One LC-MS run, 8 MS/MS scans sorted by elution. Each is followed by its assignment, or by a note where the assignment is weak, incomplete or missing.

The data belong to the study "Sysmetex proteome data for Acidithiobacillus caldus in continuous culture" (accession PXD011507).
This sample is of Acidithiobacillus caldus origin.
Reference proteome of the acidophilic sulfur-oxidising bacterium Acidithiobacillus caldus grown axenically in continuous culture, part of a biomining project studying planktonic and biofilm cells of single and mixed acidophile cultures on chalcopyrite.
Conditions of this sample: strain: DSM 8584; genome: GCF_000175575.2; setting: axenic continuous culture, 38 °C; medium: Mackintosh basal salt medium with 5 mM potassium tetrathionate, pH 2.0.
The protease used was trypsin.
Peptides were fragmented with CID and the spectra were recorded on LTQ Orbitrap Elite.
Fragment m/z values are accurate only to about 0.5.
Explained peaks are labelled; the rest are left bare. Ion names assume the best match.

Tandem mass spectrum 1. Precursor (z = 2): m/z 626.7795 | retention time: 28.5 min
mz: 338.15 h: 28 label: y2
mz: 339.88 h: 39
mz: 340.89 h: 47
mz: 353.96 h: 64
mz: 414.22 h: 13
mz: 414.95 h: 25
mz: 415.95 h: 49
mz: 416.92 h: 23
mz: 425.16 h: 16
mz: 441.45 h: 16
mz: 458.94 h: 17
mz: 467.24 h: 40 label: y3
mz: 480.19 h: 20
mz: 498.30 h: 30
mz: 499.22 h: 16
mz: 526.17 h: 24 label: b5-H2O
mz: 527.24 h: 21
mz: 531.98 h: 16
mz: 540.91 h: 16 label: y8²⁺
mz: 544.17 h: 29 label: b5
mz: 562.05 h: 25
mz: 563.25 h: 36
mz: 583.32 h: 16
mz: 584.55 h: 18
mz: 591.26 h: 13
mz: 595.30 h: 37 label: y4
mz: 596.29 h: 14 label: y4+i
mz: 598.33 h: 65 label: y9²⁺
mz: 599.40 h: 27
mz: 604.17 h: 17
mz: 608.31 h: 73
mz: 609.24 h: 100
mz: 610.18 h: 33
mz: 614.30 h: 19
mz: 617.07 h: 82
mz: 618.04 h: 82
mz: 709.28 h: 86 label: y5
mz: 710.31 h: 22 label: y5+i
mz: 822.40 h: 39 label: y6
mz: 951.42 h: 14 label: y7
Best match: GDEELNQEYR (very high)
PTMs: none
Formula: C51H77N15O22
Bond coverage: 8 of 9
Precursor neutral mass: 1251.544 Da
Order not fixed by the main ion series: Y9-R10

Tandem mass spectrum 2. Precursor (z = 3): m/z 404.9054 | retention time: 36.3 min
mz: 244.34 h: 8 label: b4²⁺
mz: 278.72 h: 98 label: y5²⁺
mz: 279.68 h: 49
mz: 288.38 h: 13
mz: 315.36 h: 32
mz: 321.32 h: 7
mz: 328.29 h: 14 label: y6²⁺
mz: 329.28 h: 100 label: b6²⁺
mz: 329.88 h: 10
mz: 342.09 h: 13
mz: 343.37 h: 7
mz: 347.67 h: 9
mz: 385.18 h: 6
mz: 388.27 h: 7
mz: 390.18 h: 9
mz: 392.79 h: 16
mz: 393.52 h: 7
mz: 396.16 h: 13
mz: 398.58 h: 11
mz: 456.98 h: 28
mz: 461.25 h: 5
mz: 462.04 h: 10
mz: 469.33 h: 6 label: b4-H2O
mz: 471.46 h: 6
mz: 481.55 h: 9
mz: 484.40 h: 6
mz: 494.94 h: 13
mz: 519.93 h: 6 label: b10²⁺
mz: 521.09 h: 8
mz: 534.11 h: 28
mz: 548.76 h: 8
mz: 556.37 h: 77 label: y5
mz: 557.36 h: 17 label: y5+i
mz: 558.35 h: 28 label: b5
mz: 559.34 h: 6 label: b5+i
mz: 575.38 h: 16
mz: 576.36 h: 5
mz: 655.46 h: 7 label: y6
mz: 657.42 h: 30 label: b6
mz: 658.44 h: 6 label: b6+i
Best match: HIHVAVPANVR (very high)
PTMs: none
Formula: C54H89N19O13
Bond coverage: 4 of 10
Precursor neutral mass: 1211.694 Da
Order not fixed by the main ion series: H1-V4, P7-V10

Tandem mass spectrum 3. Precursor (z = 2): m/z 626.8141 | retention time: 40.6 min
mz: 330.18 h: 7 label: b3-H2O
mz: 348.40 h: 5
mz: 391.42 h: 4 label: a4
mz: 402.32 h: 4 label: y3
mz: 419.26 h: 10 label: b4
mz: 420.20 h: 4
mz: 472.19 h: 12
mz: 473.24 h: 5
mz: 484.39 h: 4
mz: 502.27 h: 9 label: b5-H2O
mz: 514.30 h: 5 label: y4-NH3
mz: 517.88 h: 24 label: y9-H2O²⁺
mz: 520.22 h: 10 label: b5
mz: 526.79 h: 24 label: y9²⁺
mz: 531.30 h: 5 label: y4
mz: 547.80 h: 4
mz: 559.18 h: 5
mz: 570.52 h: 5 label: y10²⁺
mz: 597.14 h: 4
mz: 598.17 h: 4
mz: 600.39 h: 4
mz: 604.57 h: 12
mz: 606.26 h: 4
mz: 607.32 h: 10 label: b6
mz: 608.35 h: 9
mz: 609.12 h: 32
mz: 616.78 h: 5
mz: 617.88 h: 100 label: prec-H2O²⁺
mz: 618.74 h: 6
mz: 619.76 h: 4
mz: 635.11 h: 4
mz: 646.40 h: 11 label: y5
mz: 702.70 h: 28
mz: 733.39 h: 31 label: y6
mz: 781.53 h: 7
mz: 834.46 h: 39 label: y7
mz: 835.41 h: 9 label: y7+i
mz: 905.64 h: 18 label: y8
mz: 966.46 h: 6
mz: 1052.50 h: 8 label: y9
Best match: LSFATSDENLR (very high)
PTMs: none
Formula: C53H85N15O20
Bond coverage: 8 of 10
Protein match: Aminotransferase (BAE27_15645, A0A1E7Z0V2)
Position in protein: 371-381
Protein's organism: Acidithiobacillus caldus
Precursor neutral mass: 1251.614 Da
Order not fixed by the main ion series: N9-R11

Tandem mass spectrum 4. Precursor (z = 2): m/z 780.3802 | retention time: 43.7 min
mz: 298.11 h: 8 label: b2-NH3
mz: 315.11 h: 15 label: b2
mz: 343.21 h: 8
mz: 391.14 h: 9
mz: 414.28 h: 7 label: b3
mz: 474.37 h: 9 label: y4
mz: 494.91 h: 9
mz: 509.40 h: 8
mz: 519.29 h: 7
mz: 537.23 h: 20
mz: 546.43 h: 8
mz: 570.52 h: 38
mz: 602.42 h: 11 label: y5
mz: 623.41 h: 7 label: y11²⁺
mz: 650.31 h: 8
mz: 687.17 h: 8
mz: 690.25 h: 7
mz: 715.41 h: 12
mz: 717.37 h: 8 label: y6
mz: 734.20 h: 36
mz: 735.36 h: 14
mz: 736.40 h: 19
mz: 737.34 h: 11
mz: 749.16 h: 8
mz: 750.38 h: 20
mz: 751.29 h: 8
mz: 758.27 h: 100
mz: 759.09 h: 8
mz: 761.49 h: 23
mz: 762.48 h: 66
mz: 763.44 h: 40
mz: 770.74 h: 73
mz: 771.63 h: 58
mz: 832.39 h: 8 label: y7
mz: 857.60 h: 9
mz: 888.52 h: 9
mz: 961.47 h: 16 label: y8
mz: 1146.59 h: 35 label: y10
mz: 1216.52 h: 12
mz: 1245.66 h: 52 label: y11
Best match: WQVGQEDDQSVLR (very high)
PTMs: none
Formula: C66H102N20O24
Bond coverage: 7 of 12
Protein match: MlaB-like STAS domain-containing protein (BAE30_10230, A0A1E7YU14)
Position in protein: 9-21
Protein's organism: Acidithiobacillus caldus
Precursor neutral mass: 1558.746 Da
Order not fixed by the main ion series: W1-Q2, G4-Q5, S10-R13

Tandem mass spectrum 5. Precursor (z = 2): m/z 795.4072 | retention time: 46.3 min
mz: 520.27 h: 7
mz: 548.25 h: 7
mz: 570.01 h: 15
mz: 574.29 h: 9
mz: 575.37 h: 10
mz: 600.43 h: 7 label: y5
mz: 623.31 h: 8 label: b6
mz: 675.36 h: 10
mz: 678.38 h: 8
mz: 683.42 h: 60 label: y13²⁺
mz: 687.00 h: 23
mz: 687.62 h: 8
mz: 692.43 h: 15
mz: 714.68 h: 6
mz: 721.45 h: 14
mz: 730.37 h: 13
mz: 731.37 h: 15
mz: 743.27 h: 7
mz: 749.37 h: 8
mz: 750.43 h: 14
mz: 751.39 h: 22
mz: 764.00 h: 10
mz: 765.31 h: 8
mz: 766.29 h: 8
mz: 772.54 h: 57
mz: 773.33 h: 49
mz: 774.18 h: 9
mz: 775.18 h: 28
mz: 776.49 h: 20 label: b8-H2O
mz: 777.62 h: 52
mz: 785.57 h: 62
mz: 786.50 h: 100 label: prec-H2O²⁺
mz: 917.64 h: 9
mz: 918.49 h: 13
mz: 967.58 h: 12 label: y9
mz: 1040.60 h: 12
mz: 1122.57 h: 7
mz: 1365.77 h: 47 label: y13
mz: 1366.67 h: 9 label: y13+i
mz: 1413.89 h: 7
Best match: SHPDADGNPVLQALR (low)
Precursor neutral mass: 1588.800 Da

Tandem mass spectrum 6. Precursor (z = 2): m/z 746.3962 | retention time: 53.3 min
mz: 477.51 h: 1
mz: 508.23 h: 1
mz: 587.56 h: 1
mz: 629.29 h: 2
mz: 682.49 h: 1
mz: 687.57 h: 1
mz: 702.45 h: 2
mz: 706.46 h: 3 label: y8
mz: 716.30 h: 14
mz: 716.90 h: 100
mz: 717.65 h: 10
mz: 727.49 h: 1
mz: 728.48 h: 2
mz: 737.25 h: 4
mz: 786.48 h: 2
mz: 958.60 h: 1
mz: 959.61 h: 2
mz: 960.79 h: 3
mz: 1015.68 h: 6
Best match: SFIEPLVGTATGGSR (high)
PTMs: none
Formula: C65H106N18O22
Bond coverage: 1 of 14
Precursor neutral mass: 1490.778 Da
Order not fixed by the main ion series: S1-V7, G8-R15

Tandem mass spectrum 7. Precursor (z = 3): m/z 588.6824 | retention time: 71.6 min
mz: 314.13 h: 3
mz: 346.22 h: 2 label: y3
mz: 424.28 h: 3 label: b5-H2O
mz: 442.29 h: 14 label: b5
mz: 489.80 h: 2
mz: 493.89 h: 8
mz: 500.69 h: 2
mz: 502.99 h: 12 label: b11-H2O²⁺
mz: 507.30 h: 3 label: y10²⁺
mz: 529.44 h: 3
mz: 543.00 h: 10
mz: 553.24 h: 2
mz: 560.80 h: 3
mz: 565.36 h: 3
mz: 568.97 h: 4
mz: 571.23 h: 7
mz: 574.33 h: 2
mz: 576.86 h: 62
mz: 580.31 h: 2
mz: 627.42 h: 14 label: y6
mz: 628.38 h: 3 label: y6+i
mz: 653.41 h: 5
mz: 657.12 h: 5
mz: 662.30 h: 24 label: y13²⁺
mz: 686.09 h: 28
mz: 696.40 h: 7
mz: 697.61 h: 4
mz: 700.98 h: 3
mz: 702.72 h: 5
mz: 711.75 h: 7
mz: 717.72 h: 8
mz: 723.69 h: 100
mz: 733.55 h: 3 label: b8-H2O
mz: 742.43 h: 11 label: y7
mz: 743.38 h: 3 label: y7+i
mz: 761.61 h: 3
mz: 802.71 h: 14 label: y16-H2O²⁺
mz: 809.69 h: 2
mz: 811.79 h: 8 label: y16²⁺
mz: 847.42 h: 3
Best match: AASLVPVLGTLDPALAQK (high)
PTMs: none
Formula: C80H138N20O24
Bond coverage: 6 of 17
Protein match: Uncharacterized protein (BAE27_11745, A0A1E7YKJ9)
Position in protein: 256-273
Protein's organism: Acidithiobacillus caldus
Precursor neutral mass: 1763.025 Da
Order not fixed by the main ion series: S3-V5, P6-L8, G9-L11, P13-L15, A16-K18

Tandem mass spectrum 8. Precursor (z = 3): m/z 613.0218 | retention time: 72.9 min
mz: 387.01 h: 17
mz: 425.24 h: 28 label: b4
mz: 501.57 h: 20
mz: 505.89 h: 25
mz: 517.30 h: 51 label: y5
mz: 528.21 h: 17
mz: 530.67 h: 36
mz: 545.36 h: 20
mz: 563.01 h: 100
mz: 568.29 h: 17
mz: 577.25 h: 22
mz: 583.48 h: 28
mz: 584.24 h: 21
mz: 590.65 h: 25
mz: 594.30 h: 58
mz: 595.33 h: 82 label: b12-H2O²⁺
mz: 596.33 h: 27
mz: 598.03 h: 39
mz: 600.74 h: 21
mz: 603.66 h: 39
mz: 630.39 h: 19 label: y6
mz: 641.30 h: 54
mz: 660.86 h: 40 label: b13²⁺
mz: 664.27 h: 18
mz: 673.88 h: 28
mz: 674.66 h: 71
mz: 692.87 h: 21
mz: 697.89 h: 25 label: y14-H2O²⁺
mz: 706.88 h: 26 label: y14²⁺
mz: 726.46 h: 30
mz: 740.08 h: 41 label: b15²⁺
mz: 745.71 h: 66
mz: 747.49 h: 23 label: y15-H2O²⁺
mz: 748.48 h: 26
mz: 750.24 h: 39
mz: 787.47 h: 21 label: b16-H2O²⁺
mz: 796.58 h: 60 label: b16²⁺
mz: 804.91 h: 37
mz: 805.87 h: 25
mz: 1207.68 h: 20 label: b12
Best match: LLVVPGVEADDVIGTLAR (low)
Precursor neutral mass: 1836.044 Da